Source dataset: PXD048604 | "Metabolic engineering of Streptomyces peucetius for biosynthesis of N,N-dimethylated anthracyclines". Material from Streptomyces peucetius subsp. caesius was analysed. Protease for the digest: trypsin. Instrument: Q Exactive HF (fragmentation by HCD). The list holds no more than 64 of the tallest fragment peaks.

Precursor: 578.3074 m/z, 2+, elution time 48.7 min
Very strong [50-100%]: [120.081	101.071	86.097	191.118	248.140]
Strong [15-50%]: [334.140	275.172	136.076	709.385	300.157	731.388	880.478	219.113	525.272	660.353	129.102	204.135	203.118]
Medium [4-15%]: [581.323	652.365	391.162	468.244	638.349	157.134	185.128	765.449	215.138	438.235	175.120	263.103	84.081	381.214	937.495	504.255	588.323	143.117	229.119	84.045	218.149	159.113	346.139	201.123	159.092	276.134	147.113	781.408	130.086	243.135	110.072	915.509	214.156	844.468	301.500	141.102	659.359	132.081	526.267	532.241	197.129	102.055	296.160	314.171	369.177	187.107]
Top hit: [Carbamidomethyl]-AFDLALSYAK
Confidence: fair
Observed mass: 1154.600 Da
Fragment assignments:
84.081: immonium K-NH3
86.097: immonium L/I
101.071: a1
120.081: immonium F
129.102: y1-H2O
130.086: y1-NH3
136.076: immonium Y
147.113: y1
157.134: int. LA-CO
185.128: int. LA
201.123: y2-NH3
218.149: y2
229.119: int. DL
248.140: a2
263.103: int. FD
276.134: b2
300.157: int. DLA
381.214: y3
391.162: b3
468.244: y4
581.323: y5
652.365: y6
765.449: y7
880.478: y8